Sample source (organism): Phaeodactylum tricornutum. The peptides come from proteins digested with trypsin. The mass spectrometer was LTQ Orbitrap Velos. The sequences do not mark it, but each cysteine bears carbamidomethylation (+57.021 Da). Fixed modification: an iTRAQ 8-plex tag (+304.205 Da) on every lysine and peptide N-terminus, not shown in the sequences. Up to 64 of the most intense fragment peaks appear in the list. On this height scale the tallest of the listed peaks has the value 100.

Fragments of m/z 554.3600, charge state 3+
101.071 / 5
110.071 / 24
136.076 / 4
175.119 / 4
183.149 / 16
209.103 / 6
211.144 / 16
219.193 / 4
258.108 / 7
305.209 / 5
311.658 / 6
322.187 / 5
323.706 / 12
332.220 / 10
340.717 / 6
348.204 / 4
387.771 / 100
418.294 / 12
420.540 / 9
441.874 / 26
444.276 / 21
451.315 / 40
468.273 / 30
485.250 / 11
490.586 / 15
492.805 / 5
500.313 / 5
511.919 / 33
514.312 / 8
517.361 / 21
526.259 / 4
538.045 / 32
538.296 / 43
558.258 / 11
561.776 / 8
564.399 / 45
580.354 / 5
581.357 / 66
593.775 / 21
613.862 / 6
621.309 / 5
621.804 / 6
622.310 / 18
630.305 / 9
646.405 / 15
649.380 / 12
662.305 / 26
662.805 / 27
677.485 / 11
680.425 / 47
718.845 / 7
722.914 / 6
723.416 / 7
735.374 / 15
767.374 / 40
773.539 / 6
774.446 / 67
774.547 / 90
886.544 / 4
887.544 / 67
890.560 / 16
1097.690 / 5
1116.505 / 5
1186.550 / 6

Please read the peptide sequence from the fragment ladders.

The precursor, m/z 554.3600 with charge state 3+, has neutral mass 1660.058 Da.

The y-ion series, read from the C-terminus, with a start of 19.018 (water plus a proton):
y1 451.315: +432.297 = K(+304.21)
y2 564.399: +113.084 = L/I
y3 677.485: +113.086 = L/I
Whole peptide (MH+) minus the last y ion: 983.58 = an unresolved gap

b series, N-terminal end first, starting from the mass of a proton (1.007):
b1 418.294: +417.287 = L/I with the terminal +304.21
b2 517.361: +99.067 = V
b3 646.405: +129.044 = E
b5 887.544: +241.139 = a gap (could be L/I + Q, in either order)
b7 1097.690: +210.146 = a gap (could be L/I + P, in either order)
Delta mass, final b ion to full peptide (MH+ minus water): 545.36 = a gap (could be K(+304.21) + L/I, in either order)

Between the cleavages of b 887.544 and y 677.485, by the precursor mass: 97.04 = P

From these steps alone: LVE[241.139 Da]PLLK. Leu and Ile weigh the same, so both are written L.

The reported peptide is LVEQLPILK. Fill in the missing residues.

The gap of 241.139 is QL, calculated 241.143.
Peptide mass: 1660.075 Da (calculated).

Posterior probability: 90%
Labelled peaks: 387.771 is y4²⁺ | 887.544 is b5 | 564.399 is y2 | 451.315 is y1 | 517.361 is b2 | 646.405 is b3 | 418.294 is b1 | 677.485 is y3 | 305.209 is intact tag | 1097.690 is b7 | 101.071 is immonium Q